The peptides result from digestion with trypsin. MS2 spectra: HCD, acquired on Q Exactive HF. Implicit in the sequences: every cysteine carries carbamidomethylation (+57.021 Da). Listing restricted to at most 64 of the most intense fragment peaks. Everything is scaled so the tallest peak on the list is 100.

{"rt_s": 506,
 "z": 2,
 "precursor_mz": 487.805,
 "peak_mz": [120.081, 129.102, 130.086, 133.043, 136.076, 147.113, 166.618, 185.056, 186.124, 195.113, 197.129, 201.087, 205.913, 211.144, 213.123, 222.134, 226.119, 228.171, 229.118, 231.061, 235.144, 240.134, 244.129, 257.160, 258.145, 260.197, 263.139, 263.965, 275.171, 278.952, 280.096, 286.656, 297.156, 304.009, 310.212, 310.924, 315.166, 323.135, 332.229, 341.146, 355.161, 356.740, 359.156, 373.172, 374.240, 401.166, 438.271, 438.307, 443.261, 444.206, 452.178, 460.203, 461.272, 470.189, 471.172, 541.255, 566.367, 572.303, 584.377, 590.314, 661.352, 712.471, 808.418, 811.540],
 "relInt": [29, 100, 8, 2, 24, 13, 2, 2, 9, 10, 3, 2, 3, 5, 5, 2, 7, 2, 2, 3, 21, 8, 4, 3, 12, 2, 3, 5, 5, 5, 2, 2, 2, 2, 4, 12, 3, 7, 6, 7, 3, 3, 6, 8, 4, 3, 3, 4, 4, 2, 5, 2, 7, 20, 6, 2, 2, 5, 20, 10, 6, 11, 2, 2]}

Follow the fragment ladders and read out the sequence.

The precursor is at m/z 487.805, its charge is 2+, and its neutral mass is 973.595 Da.

y-ion series, C-terminus onward, starting at 19.018 (water plus a proton):
y1 147.113: +128.095 = K
y2 275.171: +128.058 = Q
y3 374.240: +99.069 = V
y5 584.377: +210.137 = a gap consistent with L/I + P
y6 712.471: +128.094 = K
y7 811.540: +99.069 = V
From the final y ion to the full peptide (MH+): 163.06 = Y

So far the sequence reads YVK(210.137 Da)VQK, with masses in place of the unread parts.

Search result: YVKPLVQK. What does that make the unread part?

Gap 210.137 -> PL (210.137)
Calculated mass 973.596 Da; observed 973.595 Da.

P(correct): 99%
Fragment assignments: y1-H2O = 129.102 | y1-NH3 = 130.086 | imm Y = 136.076 | y1 = 147.113 | a2 = 235.144 | y2-H2O = 257.160 | y2-NH3 = 258.145 | b2 = 263.139 | y2 = 275.171 | int(PLV) = 310.212 | y6++ = 356.740 | y3 = 374.240 | int(PLVQ) = 438.271 | int(VKPL) = 438.307 | y5 = 584.377 | y6 = 712.471 | y7 = 811.540